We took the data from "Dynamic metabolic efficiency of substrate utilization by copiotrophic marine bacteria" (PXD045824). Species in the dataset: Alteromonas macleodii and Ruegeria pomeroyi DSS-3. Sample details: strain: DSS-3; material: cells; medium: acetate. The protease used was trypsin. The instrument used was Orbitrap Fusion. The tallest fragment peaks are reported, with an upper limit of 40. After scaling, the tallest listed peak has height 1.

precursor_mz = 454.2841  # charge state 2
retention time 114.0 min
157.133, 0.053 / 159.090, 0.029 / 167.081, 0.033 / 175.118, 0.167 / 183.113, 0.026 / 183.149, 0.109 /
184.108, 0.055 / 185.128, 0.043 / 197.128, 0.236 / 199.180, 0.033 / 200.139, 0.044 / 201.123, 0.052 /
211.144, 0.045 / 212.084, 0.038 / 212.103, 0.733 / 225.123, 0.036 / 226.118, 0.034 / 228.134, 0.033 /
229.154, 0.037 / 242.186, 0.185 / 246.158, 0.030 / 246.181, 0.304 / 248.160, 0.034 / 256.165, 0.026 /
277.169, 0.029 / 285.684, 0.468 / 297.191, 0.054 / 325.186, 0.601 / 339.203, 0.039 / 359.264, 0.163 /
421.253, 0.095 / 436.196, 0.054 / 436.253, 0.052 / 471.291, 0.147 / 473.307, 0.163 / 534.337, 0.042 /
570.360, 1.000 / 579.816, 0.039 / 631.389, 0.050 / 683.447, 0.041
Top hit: [Gln->pyro-Glu]-QIIPNLKV (high)
Modified residues: cyclisation to pyroglutamate on the N-terminus
Theoretical neutral mass: 906.5539 Da
Share of listed intensity explained: 79%
Cleavages seen: 5 of 7
Protein match: inorganic diphosphatase (ppaC, Q5LNQ6)
Location: 299-306
Protein's organism: Ruegeria pomeroyi
Observed mass: 906.554 Da
Order not shown by the fragments: Q1-I2, K7-V8
Annotation:
157.133, 0.053 = none / 159.090, 0.029 = none / 167.081, 0.033 = none / 175.118, 0.167 = none / 183.113, 0.026 = none / 183.149, 0.109 = int IP-CO /
184.108, 0.055 = int PN-CO / 185.128, 0.043 = none / 197.128, 0.236 = a2 / 199.180, 0.033 = none / 200.139, 0.044 = int NL-CO / 201.123, 0.052 = none /
211.144, 0.045 = int IP / 212.084, 0.038 = none / 212.103, 0.733 = int PN / 225.123, 0.036 = b2 / 226.118, 0.034 = none / 228.134, 0.033 = int NL /
229.154, 0.037 = y2-NH3 / 242.186, 0.185 = int LK / 246.158, 0.030 = none / 246.181, 0.304 = y2 / 248.160, 0.034 = none / 256.165, 0.026 = none /
277.169, 0.029 = y5-NH3++ / 285.684, 0.468 = y5++ / 297.191, 0.054 = none / 325.186, 0.601 = int IPN / 339.203, 0.039 = none / 359.264, 0.163 = y3 /
421.253, 0.095 = none / 436.196, 0.054 = none / 436.253, 0.052 = none / 471.291, 0.147 = none / 473.307, 0.163 = y4 / 534.337, 0.042 = none /
570.360, 1.000 = y5 / 579.816, 0.039 = none / 631.389, 0.050 = none / 683.447, 0.041 = y6